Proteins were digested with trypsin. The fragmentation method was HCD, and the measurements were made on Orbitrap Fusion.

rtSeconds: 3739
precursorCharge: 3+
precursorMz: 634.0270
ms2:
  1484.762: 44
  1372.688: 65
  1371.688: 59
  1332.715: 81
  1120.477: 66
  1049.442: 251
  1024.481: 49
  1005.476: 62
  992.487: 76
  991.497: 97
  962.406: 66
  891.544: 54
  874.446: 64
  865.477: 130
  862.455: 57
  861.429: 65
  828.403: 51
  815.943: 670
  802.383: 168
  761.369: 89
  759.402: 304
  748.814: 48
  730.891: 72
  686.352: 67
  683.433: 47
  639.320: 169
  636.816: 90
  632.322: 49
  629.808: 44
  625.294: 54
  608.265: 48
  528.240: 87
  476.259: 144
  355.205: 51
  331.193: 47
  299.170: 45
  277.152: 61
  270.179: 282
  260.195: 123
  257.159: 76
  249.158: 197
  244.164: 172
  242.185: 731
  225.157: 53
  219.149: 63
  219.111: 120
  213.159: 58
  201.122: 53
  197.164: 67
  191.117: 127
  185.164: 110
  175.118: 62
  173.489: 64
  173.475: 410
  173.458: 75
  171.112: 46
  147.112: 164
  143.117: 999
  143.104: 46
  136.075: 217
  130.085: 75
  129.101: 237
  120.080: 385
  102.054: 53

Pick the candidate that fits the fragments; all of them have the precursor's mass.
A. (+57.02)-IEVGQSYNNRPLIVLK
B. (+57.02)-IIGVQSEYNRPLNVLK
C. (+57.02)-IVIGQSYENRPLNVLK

It is C, (+57.02)-IVIGQSYENRPLNVLK. How many b and y ions does each candidate match? 4 for A, 7 for B and 10 for C.

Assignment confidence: 85%
Fragment ions: 143.117 [a1], 242.185 [a2], 815.943 [y14^2], 759.402 [y13^2], 270.179 [b2], 129.101 [y1-18], 136.075 [Y immonium], 147.112 [y1], 865.477 [y15^2], 260.195 [y2], 185.164 [internal-VI-28], 1332.715 [y11], 130.085 [y1-17], 730.891 [y12^2], 213.159 [internal-VI], 102.054 [E immonium], 683.433 [y6], 171.112 [b1], 299.170 [internal-IGQ]